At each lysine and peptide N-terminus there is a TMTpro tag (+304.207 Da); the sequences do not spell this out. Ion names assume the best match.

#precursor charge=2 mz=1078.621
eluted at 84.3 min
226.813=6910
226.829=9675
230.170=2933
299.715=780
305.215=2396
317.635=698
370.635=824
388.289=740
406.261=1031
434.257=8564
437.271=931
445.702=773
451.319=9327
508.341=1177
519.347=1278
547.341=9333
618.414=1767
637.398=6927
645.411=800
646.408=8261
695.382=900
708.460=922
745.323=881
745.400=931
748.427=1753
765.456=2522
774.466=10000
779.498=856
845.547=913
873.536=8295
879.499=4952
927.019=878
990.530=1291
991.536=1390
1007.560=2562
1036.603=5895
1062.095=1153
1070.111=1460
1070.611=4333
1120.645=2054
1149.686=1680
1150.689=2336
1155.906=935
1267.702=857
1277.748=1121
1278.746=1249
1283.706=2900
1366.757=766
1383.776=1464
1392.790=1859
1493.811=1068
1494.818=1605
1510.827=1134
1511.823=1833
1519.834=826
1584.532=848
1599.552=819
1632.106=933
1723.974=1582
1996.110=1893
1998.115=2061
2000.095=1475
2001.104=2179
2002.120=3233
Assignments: {"451.32": "y1", "637.40": "y2", "765.46": "y3", "879.50": "y4", "1007.56": "y5", "1120.65": "y6", "1283.71": "y7", "1510.83": "y9", "434.26": "b1", "547.34": "b2", "646.41": "b3", "774.47": "b4", "873.54": "b5", "1036.60": "b6", "1149.69": "b7", "1277.75": "b8", "1519.83": "b10", "748.43": "y3-NH3", "990.53": "y5-NH3", "1493.81": "y9-NH3", "406.26": "a1", "519.35": "a2", "618.41": "a3", "1070.11": "precursor-NH3^2", "305.22": "whole tag", "991.54": "y5-NH3 isotope", "1150.69": "b7 isotope", "1278.75": "b8 isotope", "1494.82": "y9-NH3 isotope", "1511.82": "y9 isotope"}
Plausible peptides:
- ELVQVYLQNQWK (99%)
Mods: only the fixed ones | Theoretical neutral mass: 2155.2287 Da | Matched intensity: 64% | Backbone bonds with an ion: 11 of 11 | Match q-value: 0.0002 | From protein: ABC transporter, substrate binding protein (appA, Q6ML31) | Residues: 411-422

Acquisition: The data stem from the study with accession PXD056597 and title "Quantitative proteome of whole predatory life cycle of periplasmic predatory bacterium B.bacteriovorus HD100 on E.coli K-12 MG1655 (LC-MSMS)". Taxonomy: Bdellovibrio bacteriovorus HD100. The sample: strain: HD100 and K-12 MG1655; material: cell pellet; genotype: wild type; medium: Ca/HEPES buffer. Protein cleavage by trypsin. MS instrument: Orbitrap Fusion Lumos.